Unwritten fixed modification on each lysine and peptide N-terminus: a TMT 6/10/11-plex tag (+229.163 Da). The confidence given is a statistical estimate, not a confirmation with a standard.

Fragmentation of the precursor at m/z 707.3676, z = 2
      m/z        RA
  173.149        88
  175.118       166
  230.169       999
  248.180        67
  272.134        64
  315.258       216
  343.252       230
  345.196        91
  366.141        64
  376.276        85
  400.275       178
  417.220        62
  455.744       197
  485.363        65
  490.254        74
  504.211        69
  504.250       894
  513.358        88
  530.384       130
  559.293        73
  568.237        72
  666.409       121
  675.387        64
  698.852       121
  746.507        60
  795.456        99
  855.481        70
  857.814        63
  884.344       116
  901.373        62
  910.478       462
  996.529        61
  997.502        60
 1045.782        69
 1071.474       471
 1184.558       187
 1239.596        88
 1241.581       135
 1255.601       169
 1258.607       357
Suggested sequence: LGIH[Oxidation]EDSQNR
Estimated confidence: 0.90
Calculated mass: 1412.7211 Da; Intensity explained: 71%; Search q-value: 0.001; Order not fixed by the main ion series: Q8-N9
Fragment assignments: 175.118 y1 +R, 417.220 y3 +QN, 504.250 y4 +S, 901.373 y7 +H[Oxidation]ED, 1071.474 y9 +GI, 343.252 b1 +L, 400.275 b2 +G, 513.358 b3 +I, 666.409 b4 +H[Oxidation], 795.456 b5 +E, 910.478 b6 +D, 455.744 b6++, 997.502 b7 +S, 1239.596 b9 +QN, 272.134 y2-NH3, 884.344 y7-NH3, 490.254 b7-H2O++, 315.258 a1, 485.363 a3, 698.852 p-NH3++, 230.169 whole tag

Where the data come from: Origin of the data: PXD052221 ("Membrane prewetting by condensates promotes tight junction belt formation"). Species: Canis lupus familiaris. Recorded for this sample: strain: MDCK-II. The sample was digested using trypsin. Note that the instrument was Orbitrap Fusion Lumos.